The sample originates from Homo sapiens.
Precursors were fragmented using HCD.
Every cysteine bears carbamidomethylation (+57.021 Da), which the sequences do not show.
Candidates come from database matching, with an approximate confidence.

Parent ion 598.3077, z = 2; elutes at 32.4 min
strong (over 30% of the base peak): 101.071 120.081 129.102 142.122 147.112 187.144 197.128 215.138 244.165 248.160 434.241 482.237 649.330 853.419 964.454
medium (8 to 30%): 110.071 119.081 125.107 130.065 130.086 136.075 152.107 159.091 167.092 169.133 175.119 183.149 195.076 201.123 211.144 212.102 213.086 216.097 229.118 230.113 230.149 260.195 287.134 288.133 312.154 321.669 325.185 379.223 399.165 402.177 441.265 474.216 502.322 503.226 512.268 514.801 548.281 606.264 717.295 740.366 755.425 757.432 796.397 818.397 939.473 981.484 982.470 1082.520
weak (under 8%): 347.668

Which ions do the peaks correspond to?
147.112 y1 +K
248.160 y2 +T
434.241 y3 +W
548.281 y4 +N
649.330 y5 +T
796.397 y6 +F
853.419 y7 +G
981.484 y8 +Q
1082.520 y9 +T
215.138 b2 +LT
129.102 y1-H2O
130.086 y1-NH3
230.149 y2-H2O
964.454 y8-NH3
482.237 y8-H2O²⁺
197.128 b2-H2O
325.185 b3-H2O
187.144 a2
212.102 internal TQ-H2O
216.097 internal TN
230.113 internal TQ
287.134 internal TQG
288.133 internal WT
402.177 internal TNW
503.226 internal TNWT
101.071 Imm-Q
120.081 Imm-F
159.091 Imm-W

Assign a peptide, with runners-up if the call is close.
LTQGFTNWTK (confidence 99%)

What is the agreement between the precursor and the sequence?
Expected m/z 598.3089; deviation -2.1 ppm.

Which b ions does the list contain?
b2.

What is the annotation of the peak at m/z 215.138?
Peak at m/z 215.138, assigned b2: the first 2 residues (LT), charge 1+.

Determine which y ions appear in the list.
y1, y2, y3, y4, y5, y6, y7, y8 and y9.